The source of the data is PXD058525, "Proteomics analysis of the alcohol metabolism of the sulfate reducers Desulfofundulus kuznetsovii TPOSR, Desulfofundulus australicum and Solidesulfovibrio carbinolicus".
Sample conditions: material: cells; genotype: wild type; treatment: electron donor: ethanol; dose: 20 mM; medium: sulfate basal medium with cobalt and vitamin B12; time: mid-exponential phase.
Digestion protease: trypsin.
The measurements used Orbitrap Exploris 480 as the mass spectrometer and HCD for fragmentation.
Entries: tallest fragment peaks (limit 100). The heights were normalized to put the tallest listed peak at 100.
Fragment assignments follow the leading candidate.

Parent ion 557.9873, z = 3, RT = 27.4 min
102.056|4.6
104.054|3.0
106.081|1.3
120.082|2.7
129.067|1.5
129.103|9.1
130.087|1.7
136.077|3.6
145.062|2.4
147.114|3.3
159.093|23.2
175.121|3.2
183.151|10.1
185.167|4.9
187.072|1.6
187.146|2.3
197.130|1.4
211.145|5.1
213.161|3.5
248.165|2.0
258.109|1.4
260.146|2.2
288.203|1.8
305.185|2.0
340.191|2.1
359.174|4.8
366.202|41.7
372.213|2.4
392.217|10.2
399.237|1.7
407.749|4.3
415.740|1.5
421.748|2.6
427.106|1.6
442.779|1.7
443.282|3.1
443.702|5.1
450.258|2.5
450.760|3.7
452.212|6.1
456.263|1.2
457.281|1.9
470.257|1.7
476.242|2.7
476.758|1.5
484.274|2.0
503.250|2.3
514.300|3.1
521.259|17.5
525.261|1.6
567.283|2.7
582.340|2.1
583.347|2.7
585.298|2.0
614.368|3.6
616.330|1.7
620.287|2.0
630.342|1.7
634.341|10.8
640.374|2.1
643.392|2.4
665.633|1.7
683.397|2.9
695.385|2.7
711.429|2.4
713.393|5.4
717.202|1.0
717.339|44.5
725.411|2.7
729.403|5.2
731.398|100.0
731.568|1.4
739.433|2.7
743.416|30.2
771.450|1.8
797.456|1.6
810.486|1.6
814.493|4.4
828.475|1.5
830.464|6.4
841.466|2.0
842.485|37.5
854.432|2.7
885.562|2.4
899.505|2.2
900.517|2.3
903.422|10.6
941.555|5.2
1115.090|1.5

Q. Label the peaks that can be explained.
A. 147.114 -> y1; 248.165 -> y2; 305.185 -> y3; 392.217 -> y4; 521.259 -> y5; 634.341 -> y6; 731.398 -> y7; 366.202 -> y7^2; 830.464 -> y8; 415.740 -> y8^2; 260.146 -> b2; 614.368 -> b6; 743.416 -> b7; 372.213 -> b7^2; 842.485 -> b8; 421.748 -> b8^2; 941.555 -> b9; 129.103 -> y1-18; 130.087 -> y1-17; 503.250 -> y5-18; 616.330 -> y6-18; 713.393 -> y7-18; 456.263 -> y9-18^2; 725.411 -> b7-18; 814.493 -> a8; 129.067 -> internal GA; 145.062 -> internal SG; 183.151 -> internal PI-28; 197.130 -> internal VP; 211.145 -> internal PI; 258.109 -> internal GAE; 340.191 -> internal PIE; 102.056 -> immonium E; 104.054 -> immonium M

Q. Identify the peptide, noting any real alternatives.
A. MKLLGAEVVPIESGTK
Chance of being right: 0.99
Other possibilities: none close

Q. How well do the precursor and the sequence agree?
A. Theory gives m/z 557.9832; the error is then +7.4 ppm.

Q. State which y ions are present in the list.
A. y1, y2, y3, y4, y5, y6, y7 and y8.